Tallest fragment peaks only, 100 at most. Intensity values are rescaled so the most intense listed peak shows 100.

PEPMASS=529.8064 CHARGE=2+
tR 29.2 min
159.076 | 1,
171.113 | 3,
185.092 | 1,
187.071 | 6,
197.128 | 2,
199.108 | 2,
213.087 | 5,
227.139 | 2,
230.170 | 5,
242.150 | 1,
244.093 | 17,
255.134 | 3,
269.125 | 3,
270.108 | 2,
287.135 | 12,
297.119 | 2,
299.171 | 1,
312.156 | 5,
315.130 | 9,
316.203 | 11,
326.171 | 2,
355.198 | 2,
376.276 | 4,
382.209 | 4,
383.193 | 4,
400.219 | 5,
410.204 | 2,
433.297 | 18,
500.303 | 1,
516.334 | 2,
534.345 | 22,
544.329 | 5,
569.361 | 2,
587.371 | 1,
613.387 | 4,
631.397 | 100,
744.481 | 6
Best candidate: GEGALPTGK[TMT6plex] (confidence 99%)
Chemical formula: C43[13C]4H80N11[15N]O15 | Monoisotopic mass: 1057.5971 Da | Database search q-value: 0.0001 | Neutral mass: 1057.598 Da
Fragment ions:
  159.076 a2
  171.113 internal PT-CO
  187.071 b2
  199.108 internal PT
  230.170 cleaved tag
  242.150 internal GAL
  244.093 b3
  287.135 a4
  297.119 b4-H2O
  315.130 b4
  316.203 y4++
  376.276 y1
  410.204 b5-H2O
  433.297 y2
  516.334 y3-H2O
  534.345 y3
  613.387 y4-H2O
  631.397 y4
  744.481 y5

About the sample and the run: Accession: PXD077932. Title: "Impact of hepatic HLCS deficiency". Derived from Mus musculus. Experimental condition: run type: fraction series; material: liver; genotype: Hlcs floxed; time: 24 h fasted; tmt mix: eGFP-injected control and iCre-injected Hlcs liver knockout; fraction: 9. Cleaved with trypsin. The peptide ions were fragmented by HCD; the mass spectrometer was Orbitrap Fusion Lumos.